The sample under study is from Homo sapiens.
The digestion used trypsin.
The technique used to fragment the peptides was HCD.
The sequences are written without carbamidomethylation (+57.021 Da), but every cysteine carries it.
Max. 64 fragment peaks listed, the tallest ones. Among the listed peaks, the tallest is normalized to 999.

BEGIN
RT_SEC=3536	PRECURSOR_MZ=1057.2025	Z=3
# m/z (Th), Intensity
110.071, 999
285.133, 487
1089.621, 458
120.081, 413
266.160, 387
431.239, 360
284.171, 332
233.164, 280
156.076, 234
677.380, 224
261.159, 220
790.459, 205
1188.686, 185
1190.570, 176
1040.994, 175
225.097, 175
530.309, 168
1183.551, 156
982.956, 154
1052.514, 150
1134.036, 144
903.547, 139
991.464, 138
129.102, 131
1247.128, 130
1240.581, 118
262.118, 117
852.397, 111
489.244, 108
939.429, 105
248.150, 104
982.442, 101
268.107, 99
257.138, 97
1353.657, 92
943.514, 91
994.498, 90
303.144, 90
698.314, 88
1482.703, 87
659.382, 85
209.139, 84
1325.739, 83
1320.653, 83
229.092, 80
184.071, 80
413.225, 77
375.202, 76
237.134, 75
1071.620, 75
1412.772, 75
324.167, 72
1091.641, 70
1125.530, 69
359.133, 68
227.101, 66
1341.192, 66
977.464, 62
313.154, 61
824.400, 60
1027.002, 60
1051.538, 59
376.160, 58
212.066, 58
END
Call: IFNNPEHSLMGLEQFSHVWILFVFHK
Reliability: firm
Other candidates: none
Mods: none
Chemical formula: C152H217N37O36S
Monoisotopic mass: 3168.6008 Da
Cleavages seen: 20 of 25
Neutral mass: 3168.586 Da
Order not shown by the fragments: I1-F2, P5-H7, Q14-F15, H25-K26
Fragment annotation: H immonium 110.071 | F immonium 120.081 | y1-H2O 129.102 | HV-CO internal 209.139 | HS internal 225.097 | PE internal 227.101 | NN internal 229.092 | a2 233.164 | HV internal 237.134 | FH-CO internal 257.138 | b2 261.159 | FN internal 262.118 | y2-H2O 266.160 | y2 284.171 | FH internal 285.133 | SHV internal 324.167 | b3 375.202 | FNN internal 376.160 | y3 431.239 | b4 489.244 | y4 530.309 | y5 677.380 | b6-NH3 698.314 | y6 790.459 | a7 824.400 | b7 852.397 | y7 903.547 | b8 939.429 | b17-NH3++ 982.956 | b17++ 991.464 | b18++ 1040.994 | parent-NH3+++ 1051.538 | b9 1052.514 | y8 1089.621 | b19-NH3++ 1125.530 | b19++ 1134.036 | b10 1183.551 | y9 1188.686 | b20++ 1190.570 | b11 1240.581 | b21++ 1247.128 | b22++ 1320.653 | y10 1325.739 | y22++ 1341.192 | b12 1353.657 | y11 1412.772 | b13 1482.703